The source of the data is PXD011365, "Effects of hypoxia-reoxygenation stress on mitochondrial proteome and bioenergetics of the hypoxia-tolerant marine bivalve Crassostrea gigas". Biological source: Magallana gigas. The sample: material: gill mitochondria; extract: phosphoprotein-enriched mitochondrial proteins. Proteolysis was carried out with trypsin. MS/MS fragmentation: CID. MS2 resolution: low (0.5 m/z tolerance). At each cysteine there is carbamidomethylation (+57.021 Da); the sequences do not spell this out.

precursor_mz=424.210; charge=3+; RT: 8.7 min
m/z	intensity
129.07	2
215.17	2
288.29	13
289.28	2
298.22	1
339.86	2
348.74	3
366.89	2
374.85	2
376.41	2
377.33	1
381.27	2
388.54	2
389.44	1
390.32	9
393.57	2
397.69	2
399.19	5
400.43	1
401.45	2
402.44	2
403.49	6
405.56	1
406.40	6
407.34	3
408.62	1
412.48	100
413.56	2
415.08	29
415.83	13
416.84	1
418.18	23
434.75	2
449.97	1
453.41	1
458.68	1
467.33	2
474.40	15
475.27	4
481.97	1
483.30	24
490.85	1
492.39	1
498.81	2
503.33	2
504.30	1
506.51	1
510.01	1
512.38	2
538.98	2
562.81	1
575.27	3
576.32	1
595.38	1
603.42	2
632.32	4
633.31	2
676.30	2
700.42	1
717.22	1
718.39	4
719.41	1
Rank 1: HANGSQTTADIR
Conf.: 98%
Elemental formula: C50H83N19O20; Calculated monoisotopic mass: 1269.6062 Da; Share of listed intensity explained: 30%; Bond coverage: 3 of 11; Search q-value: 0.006; Precursor neutral mass: 1269.608 Da; Order taken from the database: H1-T7, A9-D10, I11-R12
Ion assignments: y2 288.29, b7++ 348.74, b8-H2O++ 390.32, b8++ 399.19, precursor-H2O+++ 418.18, y4 474.40, y4 isotope 475.27, b10-H2O++ 483.30, y5 575.27, y5 isotope 576.32